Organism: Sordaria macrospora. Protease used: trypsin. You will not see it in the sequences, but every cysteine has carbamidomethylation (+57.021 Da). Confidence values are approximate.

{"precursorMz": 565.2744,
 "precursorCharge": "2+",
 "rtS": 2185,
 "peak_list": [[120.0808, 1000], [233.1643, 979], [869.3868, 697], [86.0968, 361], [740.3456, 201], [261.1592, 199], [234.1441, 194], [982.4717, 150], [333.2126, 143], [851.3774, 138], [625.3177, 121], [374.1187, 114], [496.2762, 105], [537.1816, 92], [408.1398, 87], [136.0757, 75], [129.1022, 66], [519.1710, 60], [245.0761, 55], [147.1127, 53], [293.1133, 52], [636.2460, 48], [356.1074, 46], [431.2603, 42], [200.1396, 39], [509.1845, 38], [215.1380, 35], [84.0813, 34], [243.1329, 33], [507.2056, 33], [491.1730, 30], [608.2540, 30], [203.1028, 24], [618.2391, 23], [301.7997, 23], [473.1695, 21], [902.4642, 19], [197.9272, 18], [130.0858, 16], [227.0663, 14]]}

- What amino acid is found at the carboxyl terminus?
  Lysine, written K.

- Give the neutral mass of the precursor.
  It comes to 1128.534 Da, via (m/z − 1.00728) × 2.

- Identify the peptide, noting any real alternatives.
  FLEDEYVSK (confidence 99%)

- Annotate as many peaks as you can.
  84.08 [imm(K-NH3)], 86.10 [imm(L/I)], 120.08 [imm(F)], 129.10 [y1-H2O], 130.09 [y1-NH3], 136.08 [imm(Y)], 147.11 [y1], 215.14 [int LE-CO], 227.07 [int ED-H2O], 233.16 [a2], 234.14 [y2], 243.13 [int LE], 245.08 [int ED], 261.16 [b2], 293.11 [int EY], 333.21 [y3], 356.11 [int EDE-H2O], 374.12 [int EDE], 408.14 [int DEY], 496.28 [y4], 507.21 [int DEYV], 537.18 [int EDEY], 625.32 [y5], 740.35 [y6], 851.38 [y7-H2O], 869.39 [y7], 982.47 [y8]

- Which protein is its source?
  NADP-dependent oxidoreductase domain-containing protein (SMACR_00518, A0A8S9A5I5), residues 136 to 144; number of other genes with the same peptide: 1.

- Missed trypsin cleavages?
  Count: 0.

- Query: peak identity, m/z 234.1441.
  You are looking at y2 at m/z 234.1441, which corresponds to the last 2 residues (SK), charge 1+.

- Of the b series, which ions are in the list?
  b2.